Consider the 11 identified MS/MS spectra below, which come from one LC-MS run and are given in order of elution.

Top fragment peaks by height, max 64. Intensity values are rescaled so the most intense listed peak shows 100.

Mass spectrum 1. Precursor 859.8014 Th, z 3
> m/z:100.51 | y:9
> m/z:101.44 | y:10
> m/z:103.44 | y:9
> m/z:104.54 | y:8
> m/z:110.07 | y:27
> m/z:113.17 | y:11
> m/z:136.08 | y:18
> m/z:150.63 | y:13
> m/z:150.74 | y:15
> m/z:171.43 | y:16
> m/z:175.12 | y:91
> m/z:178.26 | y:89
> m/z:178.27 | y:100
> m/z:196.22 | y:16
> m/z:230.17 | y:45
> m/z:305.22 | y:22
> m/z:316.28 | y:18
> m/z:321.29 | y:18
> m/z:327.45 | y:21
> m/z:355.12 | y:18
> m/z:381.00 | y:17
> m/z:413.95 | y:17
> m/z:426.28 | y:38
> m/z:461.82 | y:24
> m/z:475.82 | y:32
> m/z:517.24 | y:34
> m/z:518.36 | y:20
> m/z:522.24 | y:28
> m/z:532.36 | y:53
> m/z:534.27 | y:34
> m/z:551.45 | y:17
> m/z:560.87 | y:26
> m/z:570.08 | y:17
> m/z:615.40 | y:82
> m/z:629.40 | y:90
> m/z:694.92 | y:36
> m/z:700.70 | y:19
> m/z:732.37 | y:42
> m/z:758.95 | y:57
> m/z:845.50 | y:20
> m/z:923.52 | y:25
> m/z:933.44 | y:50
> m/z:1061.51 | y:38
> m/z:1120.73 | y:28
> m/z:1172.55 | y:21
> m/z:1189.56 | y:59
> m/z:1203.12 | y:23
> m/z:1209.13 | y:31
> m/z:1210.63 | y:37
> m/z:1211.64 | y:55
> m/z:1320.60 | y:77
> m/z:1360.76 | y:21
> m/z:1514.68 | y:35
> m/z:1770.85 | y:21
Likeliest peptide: (tmtpro)-K(tmtpro)NVLGHMQQGGSPTPFDR
ID confidence: confident, 99%
Error: +1.7 ppm
Matched intensity: 50%
Precursor neutral mass: 2576.382 Da
Fragment ions: 175.12: y1, 629.40: b6 2+, 1320.60: y12, 1189.56: y11, 758.95: b8 2+, 532.36: b4 2+, 933.44: y9, 732.37: y6, 1061.51: y10, 426.28: b2 2+, 694.92: b7 2+, 1514.68: y14, 534.27: y4, 517.24: y4-NH3, 475.82: b3 2+, 1120.73: b5, 110.07: H immonium, 560.87: b5 2+, 923.52: b12 2+, 305.22: intact tag

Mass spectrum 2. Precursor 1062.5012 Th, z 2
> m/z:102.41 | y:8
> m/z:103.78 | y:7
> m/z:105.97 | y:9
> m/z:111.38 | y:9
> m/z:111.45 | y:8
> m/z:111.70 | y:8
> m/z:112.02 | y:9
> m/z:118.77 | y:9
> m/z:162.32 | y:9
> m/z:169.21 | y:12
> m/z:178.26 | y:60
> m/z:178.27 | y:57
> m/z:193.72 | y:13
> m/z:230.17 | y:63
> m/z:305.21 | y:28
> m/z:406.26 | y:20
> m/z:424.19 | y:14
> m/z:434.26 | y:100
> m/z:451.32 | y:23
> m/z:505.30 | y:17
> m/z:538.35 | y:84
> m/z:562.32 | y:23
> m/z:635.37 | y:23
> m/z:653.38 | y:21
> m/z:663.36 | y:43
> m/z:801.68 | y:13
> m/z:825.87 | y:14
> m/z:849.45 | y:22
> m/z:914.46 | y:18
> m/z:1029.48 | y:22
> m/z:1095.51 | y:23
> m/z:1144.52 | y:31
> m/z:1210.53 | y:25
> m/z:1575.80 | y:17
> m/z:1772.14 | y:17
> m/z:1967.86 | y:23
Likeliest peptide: (tmtpro)-EAGTWMDDTC(cam)DSK(tmtpro)
ID confidence: confident, 99%
Error: +3.9 ppm
Matched intensity: 58%
Precursor neutral mass: 2122.988 Da
Fragment ions: 434.26: b1, 538.35: y2, 663.36: b4, 1144.52: y7, 305.21: intact tag, 1210.53: b8, 1095.51: b7, 562.32: b3, 635.37: y3-H2O, 451.32: y1, 849.45: b5, 1029.48: y6, 653.38: y3, 406.26: a1, 914.46: y5, 505.30: b2

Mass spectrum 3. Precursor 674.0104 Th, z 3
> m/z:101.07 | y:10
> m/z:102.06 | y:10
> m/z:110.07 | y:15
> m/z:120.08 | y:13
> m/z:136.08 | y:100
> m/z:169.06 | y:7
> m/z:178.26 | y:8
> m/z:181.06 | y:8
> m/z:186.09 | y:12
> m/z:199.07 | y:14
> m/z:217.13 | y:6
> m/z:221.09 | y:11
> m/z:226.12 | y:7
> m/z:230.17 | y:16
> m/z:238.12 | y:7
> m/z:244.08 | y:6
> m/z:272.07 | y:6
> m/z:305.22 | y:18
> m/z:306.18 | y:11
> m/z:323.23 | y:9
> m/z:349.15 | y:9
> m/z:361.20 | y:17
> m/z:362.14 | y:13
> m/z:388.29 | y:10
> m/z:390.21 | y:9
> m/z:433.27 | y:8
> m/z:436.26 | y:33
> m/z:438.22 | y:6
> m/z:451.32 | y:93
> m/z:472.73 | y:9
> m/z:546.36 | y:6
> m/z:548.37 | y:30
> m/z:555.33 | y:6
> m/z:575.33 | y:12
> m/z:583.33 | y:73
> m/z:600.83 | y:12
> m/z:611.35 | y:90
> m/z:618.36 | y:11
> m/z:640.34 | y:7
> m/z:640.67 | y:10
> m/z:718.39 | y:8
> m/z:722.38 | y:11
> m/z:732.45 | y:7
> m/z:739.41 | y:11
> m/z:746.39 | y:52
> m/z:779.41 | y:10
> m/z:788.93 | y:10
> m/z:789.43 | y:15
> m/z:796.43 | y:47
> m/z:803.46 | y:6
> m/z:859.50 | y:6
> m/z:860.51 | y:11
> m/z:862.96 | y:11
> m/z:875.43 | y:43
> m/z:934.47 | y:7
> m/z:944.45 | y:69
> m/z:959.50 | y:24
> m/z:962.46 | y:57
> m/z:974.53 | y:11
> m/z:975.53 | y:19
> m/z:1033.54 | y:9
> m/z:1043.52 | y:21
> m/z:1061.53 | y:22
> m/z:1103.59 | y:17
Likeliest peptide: (tmtpro)-MFYESVYGQC(cam)K(tmtpro)
ID confidence: confident, 99%
Error: +0.1 ppm
Matched intensity: 70%
Precursor neutral mass: 2019.009 Da
Fragment ions: 136.08: Y immonium, 451.32: y1, 611.35: y2, 583.33: b2, 944.45: b5-H2O, 962.46: b5, 746.39: b3, 796.43: y4, 875.43: b4, 436.26: b1, 959.50: y5, 1061.53: b6, 1043.52: b6-H2O, 305.22: intact tag, 120.08: F immonium, 186.09: internal GQ, 739.41: y3, 722.38: y3-NH3, 306.18: y2 2+, 221.09: internal YG, 101.07: Q immonium, 102.06: E immonium, 779.41: y4-NH3, 349.15: internal YGQ, 1033.54: a6, 390.21: y4-NH3 2+, 718.39: a3, 934.47: a5, 555.33: a2

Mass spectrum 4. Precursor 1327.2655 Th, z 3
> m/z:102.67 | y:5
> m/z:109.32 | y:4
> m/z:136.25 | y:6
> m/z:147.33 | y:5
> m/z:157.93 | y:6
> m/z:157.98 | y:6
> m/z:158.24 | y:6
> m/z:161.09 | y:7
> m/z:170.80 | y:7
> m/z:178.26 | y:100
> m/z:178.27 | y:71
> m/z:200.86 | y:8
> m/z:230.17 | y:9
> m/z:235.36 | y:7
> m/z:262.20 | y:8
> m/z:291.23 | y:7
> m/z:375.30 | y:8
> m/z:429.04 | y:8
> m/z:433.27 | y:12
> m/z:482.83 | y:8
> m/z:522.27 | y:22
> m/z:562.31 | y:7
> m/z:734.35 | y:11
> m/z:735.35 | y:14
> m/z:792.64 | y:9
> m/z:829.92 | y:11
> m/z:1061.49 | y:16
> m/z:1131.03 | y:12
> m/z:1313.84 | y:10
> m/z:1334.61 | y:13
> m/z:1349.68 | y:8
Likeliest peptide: (tmtpro)-QEC(cam)C(cam)C(cam)ALK(tmtpro)GEGWGDPC(cam)ELC(cam)PTEPDEAFR
ID confidence: probable, 90%
Error: +3.7 ppm
Matched intensity: 21%
Precursor neutral mass: 3978.775 Da
Fragment ions: 522.27: y4, 1061.49: y9, 1334.61: y11, 433.27: b1, 734.35: y6, 829.92: b8 2+, 562.31: b2

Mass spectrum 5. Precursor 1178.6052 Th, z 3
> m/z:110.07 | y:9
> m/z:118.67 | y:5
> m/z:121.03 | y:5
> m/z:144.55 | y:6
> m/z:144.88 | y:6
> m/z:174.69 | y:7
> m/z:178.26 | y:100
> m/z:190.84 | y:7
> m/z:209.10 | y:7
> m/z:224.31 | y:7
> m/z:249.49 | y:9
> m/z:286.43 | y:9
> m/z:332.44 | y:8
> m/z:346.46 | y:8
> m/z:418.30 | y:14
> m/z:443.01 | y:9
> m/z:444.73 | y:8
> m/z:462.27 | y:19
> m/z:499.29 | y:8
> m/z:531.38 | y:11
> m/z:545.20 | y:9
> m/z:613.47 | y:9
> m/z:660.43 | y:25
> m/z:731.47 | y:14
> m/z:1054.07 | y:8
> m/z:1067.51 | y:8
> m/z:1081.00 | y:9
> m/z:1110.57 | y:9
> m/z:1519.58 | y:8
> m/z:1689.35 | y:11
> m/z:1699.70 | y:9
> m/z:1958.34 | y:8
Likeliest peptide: (tmtpro)-LLEAHEEQNVDSYTEAVK(tmtpro)EYDSISR
ID confidence: probable, 90%
Error: +3.4 ppm
Matched intensity: 28%
Precursor neutral mass: 3532.794 Da
Fragment ions: 660.43: b3, 462.27: y4, 418.30: b1, 731.47: b4, 531.38: b2, 110.07: H immonium, 1067.51: b16 2+, 499.29: b6 2+

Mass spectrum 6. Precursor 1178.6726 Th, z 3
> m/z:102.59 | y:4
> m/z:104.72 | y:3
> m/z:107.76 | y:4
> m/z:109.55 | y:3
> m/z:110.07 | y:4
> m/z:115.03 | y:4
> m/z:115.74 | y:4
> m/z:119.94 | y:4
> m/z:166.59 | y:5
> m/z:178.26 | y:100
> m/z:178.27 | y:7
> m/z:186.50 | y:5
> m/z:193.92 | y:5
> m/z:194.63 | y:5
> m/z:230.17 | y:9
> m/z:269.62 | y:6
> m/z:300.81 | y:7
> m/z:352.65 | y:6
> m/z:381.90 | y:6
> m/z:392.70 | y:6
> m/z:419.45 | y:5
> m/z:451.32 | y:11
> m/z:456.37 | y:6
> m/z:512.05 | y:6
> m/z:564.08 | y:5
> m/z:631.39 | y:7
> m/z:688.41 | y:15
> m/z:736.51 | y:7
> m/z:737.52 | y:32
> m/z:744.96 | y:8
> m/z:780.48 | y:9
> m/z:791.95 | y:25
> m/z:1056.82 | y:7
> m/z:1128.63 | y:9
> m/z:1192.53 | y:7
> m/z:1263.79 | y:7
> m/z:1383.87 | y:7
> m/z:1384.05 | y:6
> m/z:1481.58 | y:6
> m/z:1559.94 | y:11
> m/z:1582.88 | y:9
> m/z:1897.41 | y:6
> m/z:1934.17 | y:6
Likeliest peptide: (tmtpro)-K(tmtpro)PADLQNLAPGTHPPFITFNSEVK(tmtpro)
ID confidence: probable, 90%
Error: +2.7 ppm
Matched intensity: 34%
Precursor neutral mass: 3532.996 Da
Fragment ions: 737.52: b1, 791.95: y11 2+, 688.41: b7 2+, 451.32: y1, 1559.94: b9, 1128.63: y7, 780.48: b9 2+, 1582.88: y11, 744.96: b8 2+, 631.39: b6 2+, 110.07: H immonium

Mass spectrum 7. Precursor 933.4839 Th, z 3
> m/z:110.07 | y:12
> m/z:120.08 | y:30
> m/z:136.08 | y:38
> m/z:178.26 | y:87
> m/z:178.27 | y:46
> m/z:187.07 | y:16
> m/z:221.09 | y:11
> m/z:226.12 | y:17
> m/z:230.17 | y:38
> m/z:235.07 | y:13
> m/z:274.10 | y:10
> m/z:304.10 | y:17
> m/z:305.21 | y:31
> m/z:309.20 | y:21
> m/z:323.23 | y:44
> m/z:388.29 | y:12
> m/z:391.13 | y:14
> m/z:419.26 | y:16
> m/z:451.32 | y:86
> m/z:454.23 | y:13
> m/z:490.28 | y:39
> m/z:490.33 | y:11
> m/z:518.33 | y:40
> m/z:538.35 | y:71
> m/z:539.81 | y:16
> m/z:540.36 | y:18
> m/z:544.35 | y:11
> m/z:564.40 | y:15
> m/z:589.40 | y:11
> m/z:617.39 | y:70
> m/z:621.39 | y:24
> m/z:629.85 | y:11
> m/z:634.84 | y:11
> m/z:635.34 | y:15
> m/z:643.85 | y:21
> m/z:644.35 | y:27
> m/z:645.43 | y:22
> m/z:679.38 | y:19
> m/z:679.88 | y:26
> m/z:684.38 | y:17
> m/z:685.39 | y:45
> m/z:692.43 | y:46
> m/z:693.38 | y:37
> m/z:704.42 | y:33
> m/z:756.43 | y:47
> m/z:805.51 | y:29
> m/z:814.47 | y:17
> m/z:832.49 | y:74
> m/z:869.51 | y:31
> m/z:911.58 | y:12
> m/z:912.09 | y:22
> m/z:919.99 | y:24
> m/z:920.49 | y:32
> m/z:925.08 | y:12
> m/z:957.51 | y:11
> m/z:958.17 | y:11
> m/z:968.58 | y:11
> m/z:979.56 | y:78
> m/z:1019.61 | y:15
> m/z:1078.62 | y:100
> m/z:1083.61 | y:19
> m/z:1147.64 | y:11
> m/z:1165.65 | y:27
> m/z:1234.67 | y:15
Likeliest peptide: (tmtpro)-NVVSQFVSSM(ox)SASADVLAM(ox)SK(tmtpro)
ID confidence: probable, 90%
Error: -6.7 ppm
Matched intensity: 56%
Precursor neutral mass: 2797.430 Da
Fragment ions: 1078.62: b7, 451.32: y1, 979.56: b6, 832.49: b5, 538.35: y2, 617.39: b3, 756.43: y4, 692.43: y4-CH4SO, 685.39: y3, 518.33: b2, 704.42: b4, 305.21: intact tag, 869.51: y5, 120.08: F immonium, 805.51: y5-CH4SO, 1165.65: b8, 621.39: y3-CH4SO, 1083.61: y7, 814.47: b5-H2O, 419.26: b1, 187.07: internal AD, 1019.61: y7-CH4SO, 1234.67: b9-H2O, 235.07: internal SM(ox), 1147.64: b8-H2O, 490.33: a2, 589.40: a3, 968.58: y6, 274.10: internal SAD

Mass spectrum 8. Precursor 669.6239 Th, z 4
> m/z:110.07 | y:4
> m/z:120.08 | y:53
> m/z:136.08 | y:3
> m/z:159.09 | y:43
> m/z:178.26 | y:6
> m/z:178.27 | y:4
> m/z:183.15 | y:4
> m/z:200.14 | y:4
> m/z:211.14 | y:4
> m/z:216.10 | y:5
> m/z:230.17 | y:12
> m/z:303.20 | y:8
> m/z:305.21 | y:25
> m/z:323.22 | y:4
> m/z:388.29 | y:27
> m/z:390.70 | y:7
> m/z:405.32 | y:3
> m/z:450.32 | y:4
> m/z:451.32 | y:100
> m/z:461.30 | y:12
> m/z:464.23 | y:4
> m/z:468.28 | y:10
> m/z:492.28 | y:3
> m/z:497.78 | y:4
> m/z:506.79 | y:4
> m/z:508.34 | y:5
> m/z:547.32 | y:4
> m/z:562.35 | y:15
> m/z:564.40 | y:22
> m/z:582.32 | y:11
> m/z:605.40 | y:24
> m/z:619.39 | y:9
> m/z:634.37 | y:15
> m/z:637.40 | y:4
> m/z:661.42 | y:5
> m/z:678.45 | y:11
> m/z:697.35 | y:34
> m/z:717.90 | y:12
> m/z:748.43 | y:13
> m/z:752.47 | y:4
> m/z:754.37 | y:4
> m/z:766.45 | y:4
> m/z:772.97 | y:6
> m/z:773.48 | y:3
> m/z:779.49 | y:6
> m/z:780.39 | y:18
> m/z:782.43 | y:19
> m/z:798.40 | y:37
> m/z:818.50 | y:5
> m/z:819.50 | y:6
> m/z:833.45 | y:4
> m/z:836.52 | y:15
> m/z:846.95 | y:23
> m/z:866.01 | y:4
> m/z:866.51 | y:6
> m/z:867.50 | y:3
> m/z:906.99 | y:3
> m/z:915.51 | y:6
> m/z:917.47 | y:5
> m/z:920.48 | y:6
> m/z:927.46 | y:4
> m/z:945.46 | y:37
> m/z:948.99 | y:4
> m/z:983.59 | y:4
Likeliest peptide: (tmtpro)-YNDTFWK(tmtpro)EFGTNIK(tmtpro)
ID confidence: confident, 99%
Error: +3.3 ppm
Matched intensity: 74%
Precursor neutral mass: 2674.466 Da
Fragment ions: 451.32: y1, 120.08: F immonium, 159.09: W immonium, 798.40: b4, 945.46: b5, 697.35: b3, 305.21: intact tag, 846.95: b8 2+, 564.40: y2, 782.43: b7 2+, 780.39: b4-H2O, 562.35: internal K(tmtpro)E, 836.52: y5, 748.43: internal WK(tmtpro)E, 678.45: y3, 582.32: b2, 468.28: b1, 619.39: internal WK(tmtpro), 819.50: y5-NH3, 772.97: y8 2+, 866.51: y9 2+ M+1, 779.49: y4, 920.48: b9 2+, 917.47: a5, 661.42: y3-NH3, 818.50: y5-H2O, 216.10: internal TN, 983.59: y6, 866.01: y9 2+, 766.45: internal FWK(tmtpro), 948.99: b10 2+, 927.46: b5-H2O, 136.08: Y immonium, 867.50: internal TFWK(tmtpro)

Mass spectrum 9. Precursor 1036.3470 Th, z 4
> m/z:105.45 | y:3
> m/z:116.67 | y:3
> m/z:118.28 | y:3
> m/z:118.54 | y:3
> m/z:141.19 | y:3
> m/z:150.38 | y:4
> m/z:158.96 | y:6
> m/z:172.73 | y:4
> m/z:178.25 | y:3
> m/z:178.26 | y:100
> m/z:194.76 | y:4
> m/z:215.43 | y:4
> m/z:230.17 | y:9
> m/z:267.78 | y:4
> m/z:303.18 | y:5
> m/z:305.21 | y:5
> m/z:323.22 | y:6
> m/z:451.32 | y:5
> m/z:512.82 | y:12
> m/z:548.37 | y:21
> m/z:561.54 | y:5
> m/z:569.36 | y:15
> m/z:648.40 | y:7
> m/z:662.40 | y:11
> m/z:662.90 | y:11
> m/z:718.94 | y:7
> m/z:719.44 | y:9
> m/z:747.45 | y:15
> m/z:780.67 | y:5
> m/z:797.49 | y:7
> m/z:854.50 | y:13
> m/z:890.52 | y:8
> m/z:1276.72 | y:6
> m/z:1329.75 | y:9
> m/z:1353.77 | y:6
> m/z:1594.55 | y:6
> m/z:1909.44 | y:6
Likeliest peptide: (tmtpro)-K(tmtpro)GTELWLGVDALGLNIYEHDDK(tmtpro)LTPK(tmtpro)
ID confidence: probable, 90%
Error: +0.5 ppm
Matched intensity: 35%
Precursor neutral mass: 4141.359 Da
Fragment ions: 548.37: y2, 569.36: b5 2+, 747.45: b8 2+, 854.50: b10 2+, 512.82: b4 2+, 662.90: b6 2+ M+1, 662.40: b6 2+, 719.44: b7 2+ M+1, 718.94: b7 2+, 305.21: intact tag, 451.32: y1

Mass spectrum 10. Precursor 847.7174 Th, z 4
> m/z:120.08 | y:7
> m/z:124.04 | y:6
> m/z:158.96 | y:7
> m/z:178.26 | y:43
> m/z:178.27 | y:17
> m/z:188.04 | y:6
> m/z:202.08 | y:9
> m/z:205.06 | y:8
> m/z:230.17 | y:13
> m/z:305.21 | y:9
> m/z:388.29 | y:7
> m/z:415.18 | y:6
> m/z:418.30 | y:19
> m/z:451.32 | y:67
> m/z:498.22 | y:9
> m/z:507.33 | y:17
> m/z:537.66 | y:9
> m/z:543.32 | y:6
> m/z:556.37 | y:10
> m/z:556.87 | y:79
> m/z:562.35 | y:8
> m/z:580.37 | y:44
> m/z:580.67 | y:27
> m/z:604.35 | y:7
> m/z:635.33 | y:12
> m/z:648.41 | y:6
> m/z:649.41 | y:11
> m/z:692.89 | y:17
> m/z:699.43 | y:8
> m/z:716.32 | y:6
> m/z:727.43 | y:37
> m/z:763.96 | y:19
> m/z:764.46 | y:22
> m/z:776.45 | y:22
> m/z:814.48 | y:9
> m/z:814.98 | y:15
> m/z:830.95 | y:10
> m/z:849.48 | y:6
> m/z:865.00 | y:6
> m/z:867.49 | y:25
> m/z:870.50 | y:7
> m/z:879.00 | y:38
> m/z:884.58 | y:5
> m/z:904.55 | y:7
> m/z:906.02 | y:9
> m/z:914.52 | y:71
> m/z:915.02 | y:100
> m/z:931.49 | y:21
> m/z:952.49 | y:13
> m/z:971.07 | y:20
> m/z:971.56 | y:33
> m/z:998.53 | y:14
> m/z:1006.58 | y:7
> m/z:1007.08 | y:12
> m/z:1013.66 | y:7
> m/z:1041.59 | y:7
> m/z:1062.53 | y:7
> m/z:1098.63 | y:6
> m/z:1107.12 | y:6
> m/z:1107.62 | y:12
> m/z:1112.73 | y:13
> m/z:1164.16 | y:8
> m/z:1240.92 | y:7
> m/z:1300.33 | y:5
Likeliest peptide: (tmtpro)-IYK(tmtpro)VPSTETEALASNLMGM(ox)FEK(tmtpro)
ID confidence: probable, 95%
Error: +3.5 ppm
Matched intensity: 70%
Precursor neutral mass: 3386.840 Da
Fragment ions: 915.02: b11 2+ M+1, 556.87: b4 2+, 914.52: b11 2+, 451.32: y1, 580.37: y2, 879.00: b10 2+, 727.43: y3, 971.56: b12 2+ M+1, 867.49: y5-CH4SO, 764.46: b8 2+ M+1, 931.49: y5, 971.07: b12 2+, 763.96: b8 2+, 418.30: b1, 507.33: b3 2+, 814.98: b9 2+ M+1, 998.53: y6-CH4SO, 1112.73: b4, 1007.08: b13 2+ M+1, 1107.62: b15 2+ M+1, 305.21: intact tag, 814.48: b9 2+, 202.08: internal SN, 205.06: internal GM(ox), 699.43: b7 2+, 562.35: y2-H2O, 1062.53: y6, 1041.59: b14-NH3 2+, 1006.58: b13 2+, 120.08: F immonium, 1013.66: b3, 1107.12: b15 2+, 415.18: internal PSTE

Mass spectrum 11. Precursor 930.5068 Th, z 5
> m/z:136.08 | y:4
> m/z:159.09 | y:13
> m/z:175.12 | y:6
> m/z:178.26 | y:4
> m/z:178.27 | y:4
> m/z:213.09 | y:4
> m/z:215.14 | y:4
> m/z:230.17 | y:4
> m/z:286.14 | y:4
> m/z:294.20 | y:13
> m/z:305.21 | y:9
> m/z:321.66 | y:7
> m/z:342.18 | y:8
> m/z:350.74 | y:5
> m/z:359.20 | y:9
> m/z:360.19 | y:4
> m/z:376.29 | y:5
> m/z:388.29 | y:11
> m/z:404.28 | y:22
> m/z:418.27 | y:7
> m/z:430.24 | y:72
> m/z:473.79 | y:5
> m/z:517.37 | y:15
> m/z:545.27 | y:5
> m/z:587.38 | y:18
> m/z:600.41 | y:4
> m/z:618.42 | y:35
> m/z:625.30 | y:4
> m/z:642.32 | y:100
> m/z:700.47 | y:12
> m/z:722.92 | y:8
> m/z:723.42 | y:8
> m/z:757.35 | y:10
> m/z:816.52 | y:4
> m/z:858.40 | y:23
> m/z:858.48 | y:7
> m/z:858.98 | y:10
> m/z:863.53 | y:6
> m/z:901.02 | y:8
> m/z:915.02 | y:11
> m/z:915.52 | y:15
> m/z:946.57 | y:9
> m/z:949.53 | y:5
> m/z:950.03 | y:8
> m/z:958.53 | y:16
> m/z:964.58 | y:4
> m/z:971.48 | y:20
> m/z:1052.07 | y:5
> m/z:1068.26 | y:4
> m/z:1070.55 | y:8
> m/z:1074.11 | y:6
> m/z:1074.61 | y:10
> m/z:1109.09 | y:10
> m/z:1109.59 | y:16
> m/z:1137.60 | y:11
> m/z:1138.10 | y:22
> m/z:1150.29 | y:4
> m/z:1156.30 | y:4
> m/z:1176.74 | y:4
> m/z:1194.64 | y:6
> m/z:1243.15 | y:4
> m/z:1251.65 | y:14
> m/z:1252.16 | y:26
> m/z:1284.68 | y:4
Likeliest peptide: (tmtpro)-VLTPTQVMNRPSSISWDGLDPGK(tmtpro)LYTLVLTDPDAPSR
ID confidence: confident, 99%
Error: +2.3 ppm
Matched intensity: 86%
Precursor neutral mass: 4647.498 Da
Fragment ions: 642.32: y6, 430.24: y4, 618.42: b3, 1252.16: b20 2+ M+1, 858.40: y8, 1138.10: b18 2+ M+1, 404.28: b1, 971.48: y9, 587.38: internal PGK(tmtpro), 1109.59: b17 2+ M+1, 958.53: b15 2+, 915.52: b14 2+ M+1, 517.37: b2, 1251.65: b20 2+, 159.09: W immonium, 700.47: internal PGK(tmtpro)L, 1137.60: b18 2+, 915.02: b14 2+, 757.35: y7, 1074.61: y17 2+ M+1, 1109.09: b17 2+, 858.98: b13 2+ M+1, 359.20: y3, 305.21: intact tag, 1070.55: y10, 342.18: y3-NH3, 723.42: b10 2+ M+1, 722.92: b10 2+, 950.03: b15-H2O 2+ M+1, 321.66: y6 2+, 858.48: b13 2+, 1074.11: y17 2+, 863.53: internal PGK(tmtpro)LY, 175.12: y1, 949.53: b15-H2O 2+, 376.29: a1, 545.27: y5, 136.08: Y immonium, 964.58: internal PGK(tmtpro)LYT, 600.41: b3-H2O, 215.14: internal LT, 1284.68: y12, 816.52: b5, 213.09: internal DP, 625.30: y6-NH3, 286.14: internal DGL

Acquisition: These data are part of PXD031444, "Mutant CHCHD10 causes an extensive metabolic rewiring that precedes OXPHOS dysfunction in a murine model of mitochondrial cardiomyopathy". This sample is of Mus musculus origin. The sample: material: heart. Proteins were proteolysed with trypsin. How were the spectra acquired? On Orbitrap Fusion Lumos, using HCD.